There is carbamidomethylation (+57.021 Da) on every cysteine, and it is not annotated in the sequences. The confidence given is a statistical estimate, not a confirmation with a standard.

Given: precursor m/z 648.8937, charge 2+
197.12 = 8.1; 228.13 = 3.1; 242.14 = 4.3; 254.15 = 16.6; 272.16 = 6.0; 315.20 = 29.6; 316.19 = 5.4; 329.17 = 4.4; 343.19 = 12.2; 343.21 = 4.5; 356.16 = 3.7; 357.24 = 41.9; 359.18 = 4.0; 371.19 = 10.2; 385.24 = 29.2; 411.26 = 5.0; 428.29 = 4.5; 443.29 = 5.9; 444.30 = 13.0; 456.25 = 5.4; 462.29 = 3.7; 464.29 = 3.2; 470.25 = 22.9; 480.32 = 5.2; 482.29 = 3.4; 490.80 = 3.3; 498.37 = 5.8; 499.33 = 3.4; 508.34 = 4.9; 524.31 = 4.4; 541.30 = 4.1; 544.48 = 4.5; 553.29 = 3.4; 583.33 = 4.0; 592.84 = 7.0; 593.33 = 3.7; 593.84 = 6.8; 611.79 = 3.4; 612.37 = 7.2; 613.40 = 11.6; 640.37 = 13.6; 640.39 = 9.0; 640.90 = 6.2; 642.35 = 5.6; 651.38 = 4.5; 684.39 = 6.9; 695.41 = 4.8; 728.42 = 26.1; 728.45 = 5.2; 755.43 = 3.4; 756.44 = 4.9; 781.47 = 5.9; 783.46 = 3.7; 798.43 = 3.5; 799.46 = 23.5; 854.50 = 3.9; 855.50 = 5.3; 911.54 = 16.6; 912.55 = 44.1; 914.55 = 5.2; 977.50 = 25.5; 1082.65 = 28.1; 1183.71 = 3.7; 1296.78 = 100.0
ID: ITGILADAVKPAK (confidence 0.99)
Elemental formula: C59H105N15O17 | Mass error: -6.5 ppm | Cleavages seen: 10 of 12
Identified fragments: {"315.20": "y3", "443.29": "y4", "613.40": "y6", "728.42": "y7", "799.46": "y8", "912.55": "y9", "1082.65": "y11", "1183.71": "y12", "272.16": "b3", "385.24": "b4", "684.39": "b7", "755.43": "b8", "854.50": "b9", "197.12": "b2-18", "254.15": "b3-18", "480.32": "b5-18", "357.24": "a4", "640.39": "p-17^2+", "1296.78": "p"}

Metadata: The proteins were cleaved with trypsin.